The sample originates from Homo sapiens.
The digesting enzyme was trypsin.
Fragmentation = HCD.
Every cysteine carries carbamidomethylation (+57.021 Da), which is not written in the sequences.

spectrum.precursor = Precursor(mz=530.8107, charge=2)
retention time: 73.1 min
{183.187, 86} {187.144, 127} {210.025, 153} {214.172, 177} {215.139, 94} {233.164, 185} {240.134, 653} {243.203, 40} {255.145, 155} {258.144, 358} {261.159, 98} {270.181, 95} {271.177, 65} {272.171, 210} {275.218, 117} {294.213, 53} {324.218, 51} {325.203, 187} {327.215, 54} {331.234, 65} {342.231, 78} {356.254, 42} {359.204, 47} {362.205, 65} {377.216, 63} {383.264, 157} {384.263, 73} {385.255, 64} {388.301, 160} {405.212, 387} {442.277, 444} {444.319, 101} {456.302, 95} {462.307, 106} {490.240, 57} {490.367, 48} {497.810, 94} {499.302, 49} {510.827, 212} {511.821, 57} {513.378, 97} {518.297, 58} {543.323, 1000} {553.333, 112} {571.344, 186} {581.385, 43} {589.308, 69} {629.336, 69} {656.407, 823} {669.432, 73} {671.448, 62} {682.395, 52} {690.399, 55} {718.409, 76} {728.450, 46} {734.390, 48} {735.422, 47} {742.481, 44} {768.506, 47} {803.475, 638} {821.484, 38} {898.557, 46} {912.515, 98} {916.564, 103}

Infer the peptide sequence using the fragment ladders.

In neutral form, the 2+ precursor at m/z 530.8107 has a mass of 1059.607 Da.

Take water plus a proton (19.018) as the start and read the y series from the C-terminus:
y2 272.171: +253.153 = perhaps P + R (order unknown)
y3 385.255: +113.084 = L/I
y4 442.277: +57.022 = G
y5 543.323: +101.046 = T
y6 656.407: +113.084 = L/I
y7 803.475: +147.068 = F
y8 916.564: +113.089 = L/I
The gap from the last y ion to the whole peptide (MH+) is 144.05, which corresponds to perhaps G + S (order unknown)

b series, N-terminal residue first, counted from a proton (1.007):
b2 258.144: +257.137 = perhaps E + K, or R + T (order unknown)
b3 405.212: +147.068 = F
b4 518.297: +113.085 = L/I

These steps get as far as <144.05>LFLTGL<253.153>, leaving the gaps open. Each L may be isoleucine.

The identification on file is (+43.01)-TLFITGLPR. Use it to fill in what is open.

(+43.01)-T weighs 144.053, for the gap of 144.05.
PR weighs 253.154, for the gap of 253.153.
Total: 1059.608 Da calculated, 1059.607 Da from the precursor.

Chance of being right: 99%
Matched peaks:
| m/z | ion |
|---|---|
| 187.14 | internal-IT-CO |
| 215.14 | internal-IT |
| 233.16 | internal-LF-CO |
| 240.13 | b2-H2O |
| 255.15 | y2-NH3 |
| 258.14 | b2 |
| 261.16 | internal-LF |
| 272.17 | y2 |
| 362.21 | internal-FIT |
| 377.22 | a3 |
| 385.26 | y3 |
| 405.21 | b3 |
| 442.28 | y4 |
| 518.30 | b4 |
| 543.32 | y5 |
| 656.41 | y6 |
| 803.48 | y7 |
| 898.56 | y8-H2O |
| 916.56 | y8 |